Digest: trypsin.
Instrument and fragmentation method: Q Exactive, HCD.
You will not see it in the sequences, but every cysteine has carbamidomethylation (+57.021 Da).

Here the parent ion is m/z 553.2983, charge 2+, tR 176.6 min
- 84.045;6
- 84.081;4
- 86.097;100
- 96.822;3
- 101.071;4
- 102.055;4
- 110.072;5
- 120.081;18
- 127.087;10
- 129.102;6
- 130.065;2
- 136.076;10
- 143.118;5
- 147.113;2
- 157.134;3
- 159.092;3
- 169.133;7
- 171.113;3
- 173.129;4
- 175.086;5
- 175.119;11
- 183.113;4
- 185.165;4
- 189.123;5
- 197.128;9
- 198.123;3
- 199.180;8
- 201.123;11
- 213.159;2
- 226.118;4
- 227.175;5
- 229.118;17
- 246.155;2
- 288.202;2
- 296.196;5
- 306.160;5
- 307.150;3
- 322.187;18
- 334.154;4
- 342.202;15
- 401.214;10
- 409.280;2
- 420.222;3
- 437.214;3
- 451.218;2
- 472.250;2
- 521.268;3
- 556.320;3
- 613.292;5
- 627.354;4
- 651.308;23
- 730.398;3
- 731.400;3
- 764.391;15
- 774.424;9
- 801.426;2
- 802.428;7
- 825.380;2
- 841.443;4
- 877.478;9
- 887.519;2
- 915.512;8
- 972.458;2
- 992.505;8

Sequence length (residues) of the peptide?
Length: 9 residues.

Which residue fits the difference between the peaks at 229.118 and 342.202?
The spacing comes out at 113.084. That corresponds to leucine or isoleucine (L/I), residue mass 113.084.

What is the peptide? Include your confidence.
IDLLVDDFR
ID confidence: almost certain

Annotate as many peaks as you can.
y1 at 175.119, y2 at 322.187, y3 at 437.214, y5 at 651.308, y6 at 764.391, y7 at 877.478, y8 at 992.505, b2 at 229.118, b3 at 342.202, a2 at 201.123, LV-CO internal at 185.165, LL-CO internal at 199.180, LV internal at 213.159, LL internal at 227.175, imm. L/I at 86.097, imm. F at 120.081

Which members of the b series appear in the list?
b2 and b3.

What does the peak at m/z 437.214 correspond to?
m/z 437.214 corresponds to y3, i.e. the last 3 residues (DFR), charge 1+.

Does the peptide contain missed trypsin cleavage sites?
No missed cleavages.